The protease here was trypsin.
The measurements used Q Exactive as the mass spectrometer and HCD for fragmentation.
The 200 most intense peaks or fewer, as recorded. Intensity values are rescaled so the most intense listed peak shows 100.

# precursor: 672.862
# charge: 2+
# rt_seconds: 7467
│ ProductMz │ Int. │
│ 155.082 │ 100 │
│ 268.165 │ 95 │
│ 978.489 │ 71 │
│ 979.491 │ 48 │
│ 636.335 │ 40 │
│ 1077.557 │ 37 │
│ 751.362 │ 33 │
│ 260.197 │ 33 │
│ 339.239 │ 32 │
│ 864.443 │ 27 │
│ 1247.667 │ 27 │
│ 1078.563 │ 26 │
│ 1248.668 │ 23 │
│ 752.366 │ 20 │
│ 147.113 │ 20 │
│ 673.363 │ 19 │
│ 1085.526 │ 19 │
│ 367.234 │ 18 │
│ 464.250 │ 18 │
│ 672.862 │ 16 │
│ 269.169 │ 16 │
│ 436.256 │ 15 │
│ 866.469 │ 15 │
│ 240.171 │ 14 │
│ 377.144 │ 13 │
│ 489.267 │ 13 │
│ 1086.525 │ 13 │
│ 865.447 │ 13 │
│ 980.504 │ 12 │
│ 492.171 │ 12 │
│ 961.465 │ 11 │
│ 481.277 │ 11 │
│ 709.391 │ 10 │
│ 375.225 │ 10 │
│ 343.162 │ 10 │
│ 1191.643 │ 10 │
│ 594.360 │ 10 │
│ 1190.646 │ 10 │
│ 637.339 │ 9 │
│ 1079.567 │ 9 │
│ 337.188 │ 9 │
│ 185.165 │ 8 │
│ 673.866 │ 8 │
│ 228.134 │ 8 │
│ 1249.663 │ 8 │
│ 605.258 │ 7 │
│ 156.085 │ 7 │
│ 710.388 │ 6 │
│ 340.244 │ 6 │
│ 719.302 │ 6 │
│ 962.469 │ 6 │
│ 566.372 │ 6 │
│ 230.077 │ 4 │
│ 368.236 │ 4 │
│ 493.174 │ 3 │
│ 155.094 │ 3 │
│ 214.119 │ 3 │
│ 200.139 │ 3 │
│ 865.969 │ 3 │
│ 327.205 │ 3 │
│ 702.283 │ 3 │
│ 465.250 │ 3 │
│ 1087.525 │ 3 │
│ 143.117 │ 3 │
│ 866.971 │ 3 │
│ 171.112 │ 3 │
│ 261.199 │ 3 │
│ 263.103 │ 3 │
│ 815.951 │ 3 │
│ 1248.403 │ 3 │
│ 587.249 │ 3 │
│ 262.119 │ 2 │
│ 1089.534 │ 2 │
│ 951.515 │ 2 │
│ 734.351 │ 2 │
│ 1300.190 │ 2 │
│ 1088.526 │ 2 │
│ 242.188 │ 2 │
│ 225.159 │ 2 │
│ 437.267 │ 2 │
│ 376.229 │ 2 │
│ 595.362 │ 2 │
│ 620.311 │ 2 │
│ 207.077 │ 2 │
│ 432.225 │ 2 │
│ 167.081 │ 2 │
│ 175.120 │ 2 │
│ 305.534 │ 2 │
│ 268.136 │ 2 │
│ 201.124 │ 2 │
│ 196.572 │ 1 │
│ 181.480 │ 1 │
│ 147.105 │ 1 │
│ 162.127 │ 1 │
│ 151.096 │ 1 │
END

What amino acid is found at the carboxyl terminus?
Lysine, i.e. K.

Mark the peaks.
y1 +K at 147.113, y2 +I at 260.197, y3 +D at 375.225, y4 +N at 489.267, y5 +F at 636.335, y6 +D at 751.362, y7 +L at 864.443, y8 +N at 978.489, y9 +V at 1077.557, y10 +L at 1190.646, y11 +G at 1247.667, b2 +PG at 155.082, b3 +L at 268.165, b4 +V at 367.234, b5 +N at 481.277, b6 +L at 594.360, b7 +D at 709.391, b10 +FND at 1085.526, y2-H2O at 242.188, y8-NH3 at 961.465, b5-NH3 at 464.250, a3 at 240.171, a4 at 339.239, prec++ at 672.862, internal GL-CO at 143.117, internal GL at 171.112, internal NL-CO at 200.139, internal VN at 214.119, internal NL at 228.134, internal ND at 230.077, internal FN at 262.119, internal DF at 263.103, internal LVN at 327.205, internal NLD at 343.162, internal DFN at 377.144, internal DFND at 492.171, b2 M+1 at 156.085, y2 M+1 at 261.199, b3 M+1 at 269.169, a4 M+1 at 340.244, b4 M+1 at 368.236, y3 M+1 at 376.229, b5-NH3 M+1 at 465.250, internal DFND M+1 at 493.174, b6 M+1 at 595.362, y5 M+1 at 637.339, prec++ M+1 at 673.363, prec++ M+2 at 673.866, b7 M+1 at 710.388, y6 M+1 at 752.366, y7 M+1 at 865.447, y8-NH3 M+1 at 962.469, y8 M+1 at 979.491, y9 M+1 at 1078.563, y9 M+2 at 1079.567, b10 M+1 at 1086.525, b10 M+2 at 1087.525, b10 M+3 at 1088.526, y10 M+1 at 1191.643, y11 M+1 at 1248.668, y11 M+2 at 1249.663

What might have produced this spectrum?
PGLVNLDFNDIK, 0.99

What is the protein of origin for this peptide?
Cell division protein FtsZ (ftsZ, R9TBE6, Methanomassiliicoccus intestinalis), residues 246 to 257; the same sequence is also encoded elsewhere (other genes: 1).

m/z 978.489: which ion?
Identity of m/z 978.489: y8 - the last 8 residues (NLDFNDIK), charge 1+.

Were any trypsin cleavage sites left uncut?
None were missed.